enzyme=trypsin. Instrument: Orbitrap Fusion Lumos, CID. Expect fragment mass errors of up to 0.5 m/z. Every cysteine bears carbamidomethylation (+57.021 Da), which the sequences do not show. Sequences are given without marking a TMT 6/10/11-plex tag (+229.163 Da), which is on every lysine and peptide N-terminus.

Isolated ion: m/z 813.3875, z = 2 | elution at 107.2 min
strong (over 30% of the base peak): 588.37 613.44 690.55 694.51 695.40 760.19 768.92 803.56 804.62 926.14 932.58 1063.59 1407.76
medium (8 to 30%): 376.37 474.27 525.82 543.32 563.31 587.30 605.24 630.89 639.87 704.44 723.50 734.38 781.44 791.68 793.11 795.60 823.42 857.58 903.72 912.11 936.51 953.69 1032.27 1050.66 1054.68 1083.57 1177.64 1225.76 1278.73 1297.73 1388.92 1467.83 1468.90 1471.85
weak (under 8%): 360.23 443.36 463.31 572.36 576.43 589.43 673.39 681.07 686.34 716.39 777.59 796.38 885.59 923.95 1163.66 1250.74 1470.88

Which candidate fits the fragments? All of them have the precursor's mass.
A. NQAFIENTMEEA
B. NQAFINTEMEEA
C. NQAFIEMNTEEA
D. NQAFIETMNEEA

NQAFIEMNTEEA, choice C. b and y ion matches: 10 for A, 8 for B, 13 for C and 10 for D.

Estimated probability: 99%
Assignments: 543.32 -> b3, 563.31 -> y5, 673.39 -> b4-NH3, 690.55 -> b4, 694.51 -> y6, 803.56 -> b5, 823.42 -> y7, 932.58 -> b6, 936.51 -> y8, 1063.59 -> b7, 1083.57 -> y9, 1177.64 -> b8, 1250.74 -> a9, 1278.73 -> b9, 1407.76 -> b10